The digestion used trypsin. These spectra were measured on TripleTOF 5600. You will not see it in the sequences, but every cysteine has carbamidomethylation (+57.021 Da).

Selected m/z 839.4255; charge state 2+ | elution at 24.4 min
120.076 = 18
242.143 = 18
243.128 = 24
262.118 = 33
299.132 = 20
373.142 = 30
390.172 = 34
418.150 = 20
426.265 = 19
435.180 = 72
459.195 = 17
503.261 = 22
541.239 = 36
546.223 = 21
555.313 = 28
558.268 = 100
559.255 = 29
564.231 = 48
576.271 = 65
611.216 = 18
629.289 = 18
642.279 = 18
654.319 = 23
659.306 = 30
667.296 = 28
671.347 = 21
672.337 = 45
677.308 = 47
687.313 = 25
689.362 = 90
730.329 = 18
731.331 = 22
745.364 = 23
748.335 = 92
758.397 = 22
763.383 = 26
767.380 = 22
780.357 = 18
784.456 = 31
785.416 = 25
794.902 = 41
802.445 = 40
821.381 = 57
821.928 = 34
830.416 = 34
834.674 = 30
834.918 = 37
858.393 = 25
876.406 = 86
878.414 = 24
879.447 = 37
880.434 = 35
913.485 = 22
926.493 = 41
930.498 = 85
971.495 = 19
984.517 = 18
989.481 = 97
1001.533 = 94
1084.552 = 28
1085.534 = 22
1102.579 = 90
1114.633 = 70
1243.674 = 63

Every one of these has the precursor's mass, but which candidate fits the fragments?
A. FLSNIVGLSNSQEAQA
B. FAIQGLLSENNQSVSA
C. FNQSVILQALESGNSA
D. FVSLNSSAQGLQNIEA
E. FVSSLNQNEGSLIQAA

Answer: C

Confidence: near certain
Peak annotations:
m/z 435.180: y5
m/z 564.231: y6
m/z 677.308: y7
m/z 748.335: y8
m/z 876.406: y9
m/z 989.481: y10
m/z 1102.579: y11
m/z 262.118: b2
m/z 390.172: b3
m/z 576.271: b5
m/z 689.362: b6
m/z 802.445: b7
m/z 930.498: b8
m/z 1001.533: b9
m/z 1114.633: b10
m/z 1243.674: b11
m/z 418.150: y5-NH3
m/z 546.223: y6-H2O
m/z 659.306: y7-H2O
m/z 730.329: y8-H2O
m/z 731.331: y8-NH3
m/z 858.393: y9-H2O
m/z 971.495: y10-H2O
m/z 1084.552: y11-H2O
m/z 1085.534: y11-NH3
m/z 459.195: b4-H2O
m/z 558.268: b5-H2O
m/z 559.255: b5-NH3
m/z 671.347: b6-H2O
m/z 672.337: b6-NH3
m/z 785.416: b7-NH3
m/z 913.485: b8-NH3
m/z 984.517: b9-NH3
m/z 830.416: precursor-H2O 2+